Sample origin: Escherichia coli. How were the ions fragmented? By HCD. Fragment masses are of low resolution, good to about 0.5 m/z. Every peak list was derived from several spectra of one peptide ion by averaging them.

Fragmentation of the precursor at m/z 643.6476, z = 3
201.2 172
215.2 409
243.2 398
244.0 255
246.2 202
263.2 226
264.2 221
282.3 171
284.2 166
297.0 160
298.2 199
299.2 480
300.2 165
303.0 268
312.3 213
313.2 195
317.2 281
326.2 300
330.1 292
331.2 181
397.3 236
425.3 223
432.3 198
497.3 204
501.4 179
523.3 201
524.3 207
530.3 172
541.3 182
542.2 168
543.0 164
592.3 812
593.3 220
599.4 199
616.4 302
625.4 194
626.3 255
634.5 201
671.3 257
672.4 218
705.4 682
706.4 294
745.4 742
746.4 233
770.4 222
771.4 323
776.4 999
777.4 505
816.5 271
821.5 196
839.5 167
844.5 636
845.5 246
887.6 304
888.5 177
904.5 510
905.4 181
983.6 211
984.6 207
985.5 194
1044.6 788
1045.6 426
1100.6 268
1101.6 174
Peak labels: 246.2 is y2 +AR, 317.2 is y3 +A, 432.3 is y4 +D, 592.3 is y5 +C(+57.02), 705.4 is y6 +I, 776.4 is y7 +A, 904.5 is y8 +Q, 299.2 is b3 +QGI, 839.5 is b9, 821.5 is b9-H2O, 593.3 is y5 iso1, 706.4 is y6 iso1, 777.4 is y7 iso1, 905.4 is y8 iso1
Suggested sequence: QGIPLDAGSWQAIC(+57.02)DAAR (confident, 99%)
PTMs: carbamidomethylation on C14
Formula: C82H129N25O27S
Calculated mass: 1927.9210 Da
Bonds covered: 9 of 17
Protein: Hydroxycarboxylate dehydrogenase B (hcxB, P30178)
Order taken from the database: Q1-I3, P4-S9, A17-R18